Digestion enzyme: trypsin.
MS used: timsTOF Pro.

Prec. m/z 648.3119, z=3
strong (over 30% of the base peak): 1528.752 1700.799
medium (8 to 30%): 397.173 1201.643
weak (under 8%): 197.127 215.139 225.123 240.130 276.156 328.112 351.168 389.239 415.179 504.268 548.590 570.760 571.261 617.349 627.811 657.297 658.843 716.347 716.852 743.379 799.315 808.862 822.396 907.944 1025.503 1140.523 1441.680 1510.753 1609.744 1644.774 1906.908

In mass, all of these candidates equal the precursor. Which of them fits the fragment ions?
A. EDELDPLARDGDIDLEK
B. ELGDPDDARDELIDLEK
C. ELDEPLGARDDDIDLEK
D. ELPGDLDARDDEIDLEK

Candidate B, ELGDPDDARDELIDLEK.

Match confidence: 99%
Peak assignments: 215.139 is a2 | 225.123 is b2-18 | 276.156 is y2 | 328.112 is internal DPD | 389.239 is y3 | 397.173 is b4-18 | 415.179 is b4 | 504.268 is y4 | 617.349 is y5 | 658.843 is y11^2 | 716.347 is y12^2 | 822.396 is y14^2 | 1201.643 is y10 | 1510.753 is y13-18 | 1528.752 is y13 | 1700.799 is y15